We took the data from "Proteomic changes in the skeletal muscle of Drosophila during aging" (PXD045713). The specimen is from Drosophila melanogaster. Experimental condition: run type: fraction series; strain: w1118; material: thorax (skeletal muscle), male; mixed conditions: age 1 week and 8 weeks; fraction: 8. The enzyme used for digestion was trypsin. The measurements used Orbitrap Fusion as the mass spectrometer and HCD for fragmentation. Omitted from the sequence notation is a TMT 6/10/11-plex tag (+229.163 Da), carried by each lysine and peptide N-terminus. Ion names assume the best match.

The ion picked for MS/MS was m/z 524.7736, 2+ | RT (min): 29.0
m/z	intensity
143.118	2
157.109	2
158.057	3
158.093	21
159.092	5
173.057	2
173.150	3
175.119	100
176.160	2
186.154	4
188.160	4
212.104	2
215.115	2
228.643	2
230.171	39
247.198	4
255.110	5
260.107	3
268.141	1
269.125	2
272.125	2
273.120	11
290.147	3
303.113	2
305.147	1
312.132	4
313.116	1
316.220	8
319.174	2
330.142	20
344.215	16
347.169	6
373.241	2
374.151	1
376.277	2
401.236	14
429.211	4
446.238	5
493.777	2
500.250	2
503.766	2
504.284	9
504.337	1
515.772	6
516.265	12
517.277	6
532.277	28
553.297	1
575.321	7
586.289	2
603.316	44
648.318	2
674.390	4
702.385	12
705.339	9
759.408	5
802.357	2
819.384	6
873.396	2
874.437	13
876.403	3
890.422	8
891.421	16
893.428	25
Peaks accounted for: 157.109: y1-H2O | 158.093: y1-NH3 | 173.057: internal-GD | 175.119: y1 | 230.171: intact tag | 260.107: internal-GMA | 272.125: internal-VGD | 273.120: y2-NH3 | 290.147: y2 | 316.220: a1 | 330.142: y3-NH3 | 344.215: b1 | 347.169: y3 | 373.241: a2 | 401.236: b2 | 429.211: y4-NH3 | 446.238: y4 | 500.250: y5-NH3 | 504.284: a3 | 515.772: parent-H2O 2+ | 516.265: parent-NH3 2+ | 517.277: y5 | 532.277: b3 | 575.321: a4 | 586.289: b4-NH3 | 603.316: b4 | 648.318: y6 | 674.390: a5 | 702.385: b5 | 705.339: y7 | 759.408: b6 | 874.437: b7
Likeliest peptide: NGMAVGDR, probability 99%
Mods: only the fixed ones
Chemical formula: C39[13C]4H74N13[15N]O14S
Precursor mass error: -0.7 ppm
Observed mass: 1047.533 Da
Order not shown by the fragments: none